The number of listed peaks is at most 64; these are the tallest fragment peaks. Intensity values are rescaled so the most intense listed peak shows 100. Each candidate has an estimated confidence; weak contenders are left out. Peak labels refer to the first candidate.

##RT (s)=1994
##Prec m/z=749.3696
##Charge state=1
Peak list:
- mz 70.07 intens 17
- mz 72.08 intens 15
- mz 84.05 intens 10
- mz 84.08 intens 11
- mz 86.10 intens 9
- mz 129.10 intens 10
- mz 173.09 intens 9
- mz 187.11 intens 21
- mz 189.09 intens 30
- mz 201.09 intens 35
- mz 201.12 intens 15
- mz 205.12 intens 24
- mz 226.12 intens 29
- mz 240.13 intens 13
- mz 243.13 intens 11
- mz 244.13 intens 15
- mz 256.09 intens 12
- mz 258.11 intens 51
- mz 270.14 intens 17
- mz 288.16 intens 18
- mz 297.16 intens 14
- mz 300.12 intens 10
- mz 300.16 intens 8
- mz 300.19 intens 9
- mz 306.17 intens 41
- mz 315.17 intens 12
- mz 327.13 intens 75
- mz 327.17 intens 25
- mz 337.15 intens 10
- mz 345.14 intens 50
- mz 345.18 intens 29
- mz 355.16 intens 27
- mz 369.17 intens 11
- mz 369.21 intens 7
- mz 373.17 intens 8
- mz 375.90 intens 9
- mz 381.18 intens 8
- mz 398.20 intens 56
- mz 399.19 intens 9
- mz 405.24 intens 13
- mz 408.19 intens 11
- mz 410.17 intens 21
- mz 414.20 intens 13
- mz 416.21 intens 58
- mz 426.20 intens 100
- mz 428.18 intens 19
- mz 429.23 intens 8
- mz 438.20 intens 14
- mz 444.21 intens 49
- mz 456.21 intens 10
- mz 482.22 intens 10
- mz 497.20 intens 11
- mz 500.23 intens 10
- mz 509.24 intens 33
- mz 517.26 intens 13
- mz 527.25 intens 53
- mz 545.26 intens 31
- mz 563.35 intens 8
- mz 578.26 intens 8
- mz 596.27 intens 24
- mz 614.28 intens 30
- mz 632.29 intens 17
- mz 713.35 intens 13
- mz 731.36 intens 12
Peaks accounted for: [(72.08, "V immonium"), (84.05, "E-H2O immonium"), (173.09, "a2"), (187.11, "y2-H2O"), (189.09, "TS internal"), (201.09, "b2"), (201.12, "VT internal"), (205.12, "y2"), (226.12, "GSV-H2O internal"), (244.13, "GSV internal"), (258.11, "b3"), (288.16, "y3-H2O"), (306.17, "y3"), (327.13, "b4-H2O"), (345.14, "b4"), (345.18, "GSVT internal"), (373.17, "EGSV internal"), (405.24, "y4"), (416.21, "a5"), (426.20, "b5-H2O"), (444.21, "b5"), (517.26, "a6"), (527.25, "b6-H2O"), (545.26, "b6"), (614.28, "b7-H2O"), (632.29, "b7"), (731.36, "parent-H2O")]
Possible peptides:
1) AEGSVTSV - 99%
Modified residues: none
Formula: C30H52N8O14
Precursor mass error: +2.7 ppm
Bond coverage: 6 of 7
Protein match: X-ray repair cross-complementing protein 5 (XRCC5, P13010)
Location: 582-589

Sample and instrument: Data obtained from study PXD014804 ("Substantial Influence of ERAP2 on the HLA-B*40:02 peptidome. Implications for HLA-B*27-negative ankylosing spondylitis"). Source organism: Homo sapiens. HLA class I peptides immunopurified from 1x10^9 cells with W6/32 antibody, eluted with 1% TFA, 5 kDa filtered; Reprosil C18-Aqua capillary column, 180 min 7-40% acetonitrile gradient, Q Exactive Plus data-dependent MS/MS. Conditions of this sample: strain: HMy2.C1R transfected with HLA-B*40:02; material: B lymphoblastoid cells; extract: HLA class I-bound peptides (W6/32 immunoaffinity, acid elution). The peptides were analyzed without enzymatic digestion. Fragmentation: HCD.